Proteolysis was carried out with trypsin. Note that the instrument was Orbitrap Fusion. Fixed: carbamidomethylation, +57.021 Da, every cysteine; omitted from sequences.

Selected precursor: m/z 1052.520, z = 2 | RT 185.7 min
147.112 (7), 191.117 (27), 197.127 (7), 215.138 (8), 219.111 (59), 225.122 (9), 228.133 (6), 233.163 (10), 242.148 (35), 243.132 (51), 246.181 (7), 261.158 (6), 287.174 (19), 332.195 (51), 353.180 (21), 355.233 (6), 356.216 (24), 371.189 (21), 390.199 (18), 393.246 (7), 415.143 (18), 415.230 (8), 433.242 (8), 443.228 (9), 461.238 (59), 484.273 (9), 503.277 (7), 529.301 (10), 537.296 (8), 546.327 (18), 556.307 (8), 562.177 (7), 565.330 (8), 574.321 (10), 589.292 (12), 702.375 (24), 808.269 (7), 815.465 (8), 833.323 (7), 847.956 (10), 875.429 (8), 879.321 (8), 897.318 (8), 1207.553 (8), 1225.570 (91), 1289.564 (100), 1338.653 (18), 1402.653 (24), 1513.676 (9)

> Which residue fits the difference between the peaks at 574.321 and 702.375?
The gap amounts to 128.054; the matching residue is glutamine (Q) at residue mass 128.059.

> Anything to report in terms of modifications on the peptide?
Yes, oxidation on M12.

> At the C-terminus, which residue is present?
K (lysine).

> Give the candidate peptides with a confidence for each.
  AFLELQLPSDDM[Oxidation]YTAFVK - 99%

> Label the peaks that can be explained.
y1: 147.11
y2: 246.18
y3: 393.25
y5: 565.33
y7: 875.43
y11: 1289.56
y12: 1402.65
b2: 219.11
b3: 332.20
b4: 461.24
b5: 574.32
b6: 702.38
b7: 815.47
y11-64: 1225.57
y12-64: 1338.65
y13-17: 1513.68
b4-18: 443.23
b5-18: 556.31
a2: 191.12
a4: 433.24
a5: 546.33
int(LE-28): 215.14
int(LE-18): 225.12
int(FL-28): 233.16
int(LQ): 242.15
int(LE): 243.13
int(FL): 261.16
int(ELQ-18): 353.18
int(LQL): 355.23
int(LEL): 356.22
int(ELQ): 371.19
int(FLE): 390.20
int(PSDD): 415.14
int(LELQ): 484.27
int(PSDDM[Oxidation]): 562.18

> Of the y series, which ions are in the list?
y1, y2, y3, y5, y7, y11 and y12.

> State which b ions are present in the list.
b2, b3, b4, b5, b6 and b7.

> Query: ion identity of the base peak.
The peak at m/z 1289.564 is assigned to y11, which represents the last 11 residues (PSDDMYTAFVK), charge 1+.

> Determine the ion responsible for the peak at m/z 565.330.
What appears at m/z 565.330 is y5, namely the last 5 residues (TAFVK), charge 1+.